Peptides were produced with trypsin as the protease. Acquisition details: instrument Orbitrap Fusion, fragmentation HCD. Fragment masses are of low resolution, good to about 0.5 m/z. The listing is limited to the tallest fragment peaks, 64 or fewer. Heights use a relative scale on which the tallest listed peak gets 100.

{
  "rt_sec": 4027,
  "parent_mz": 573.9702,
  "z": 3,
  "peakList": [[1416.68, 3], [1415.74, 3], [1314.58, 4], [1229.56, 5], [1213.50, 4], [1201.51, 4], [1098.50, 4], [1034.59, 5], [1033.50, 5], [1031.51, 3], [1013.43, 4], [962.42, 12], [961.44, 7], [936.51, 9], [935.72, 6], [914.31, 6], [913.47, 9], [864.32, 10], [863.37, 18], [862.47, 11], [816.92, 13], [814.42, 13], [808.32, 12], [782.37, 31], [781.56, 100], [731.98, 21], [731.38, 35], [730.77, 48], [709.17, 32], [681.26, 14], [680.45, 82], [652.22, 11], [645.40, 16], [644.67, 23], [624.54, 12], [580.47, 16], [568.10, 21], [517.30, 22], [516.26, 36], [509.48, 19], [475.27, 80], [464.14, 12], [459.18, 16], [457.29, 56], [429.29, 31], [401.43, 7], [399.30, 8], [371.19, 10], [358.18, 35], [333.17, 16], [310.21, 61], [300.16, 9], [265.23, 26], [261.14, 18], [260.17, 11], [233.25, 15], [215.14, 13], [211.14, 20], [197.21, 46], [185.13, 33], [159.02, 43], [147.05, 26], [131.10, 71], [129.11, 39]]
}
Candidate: SATTAEELRALLMGEK
Probability: 99%
Mods: none; Chemical formula: C72H126N20O26S; Calculated mass: 1718.8873 Da; Mass error: +0.9 ppm; Share of listed intensity explained: 41%; Precursor neutral mass: 1718.889 Da
Annotation:
ion	m/z
y1	147.05
y3	333.17
y4	464.14
y8²⁺	459.18
y10²⁺	580.47
y11²⁺	644.67
y12²⁺	680.45
y13²⁺	730.77
y14²⁺	781.56
y15²⁺	816.92
b2	159.02
b3	260.17
y1-H2O	129.11
a2	131.10
y9²⁺ or b10²⁺	516.26
p-H2O³⁺	568.10